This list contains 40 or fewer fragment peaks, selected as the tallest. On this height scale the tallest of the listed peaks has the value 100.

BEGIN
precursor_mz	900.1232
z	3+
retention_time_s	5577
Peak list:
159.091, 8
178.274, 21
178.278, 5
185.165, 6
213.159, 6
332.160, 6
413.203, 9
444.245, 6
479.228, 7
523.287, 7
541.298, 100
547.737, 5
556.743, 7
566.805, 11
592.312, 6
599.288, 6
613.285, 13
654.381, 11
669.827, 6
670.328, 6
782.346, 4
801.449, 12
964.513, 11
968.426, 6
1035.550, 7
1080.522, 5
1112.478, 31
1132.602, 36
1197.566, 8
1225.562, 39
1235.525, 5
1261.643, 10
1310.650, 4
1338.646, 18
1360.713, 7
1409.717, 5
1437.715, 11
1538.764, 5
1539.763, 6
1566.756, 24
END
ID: EFDRSFWSGILVEPAYFIPPAEK
Confidence in the match: very high
PTMs: none | Backbone bonds with an ion: 13 of 22 | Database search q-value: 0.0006 | Protein match: DNA replication licensing factor MCM3 (MCM3, P24279) | Location: 105-127 | Protein's organism: Saccharomyces cerevisiae | Observed mass: 2697.348 Da
Ions assigned: y5 at 541.298; b10 at 1225.562; y10 at 1132.602; b9 at 1112.478; b13 at 1566.756; b11 at 1338.646; b10++ at 613.285; y7 at 801.449; y8 at 964.513; y6 at 654.381; y10++ at 566.805; b12 at 1437.715; y11 at 1261.643; immonium W at 159.091; a10 at 1197.566; int. PAYF at 479.228; y12 at 1360.713; b9++ at 556.743; y5-H2O at 523.287; y9 at 1035.550; int. LV at 213.159; b11++ M+1 at 670.328; int. PAY at 332.160; int. LV-CO at 185.165; b11++ at 669.827; int. PAYFI at 592.312; b7 at 968.426; y4 at 444.245; a13 M+1 at 1539.763; a13 at 1538.764; a12 at 1409.717; b9-H2O++ at 547.737; a11 at 1310.650; b6 at 782.346

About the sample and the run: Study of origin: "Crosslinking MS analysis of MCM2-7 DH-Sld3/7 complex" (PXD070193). The sample was obtained from Saccharomyces cerevisiae. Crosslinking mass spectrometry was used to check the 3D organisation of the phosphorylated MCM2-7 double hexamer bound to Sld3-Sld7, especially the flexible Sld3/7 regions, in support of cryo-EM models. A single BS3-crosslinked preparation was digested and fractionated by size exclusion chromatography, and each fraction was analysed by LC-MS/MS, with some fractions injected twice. The protein sample was treated with trypsin for digestion. The data come from Orbitrap Fusion Lumos.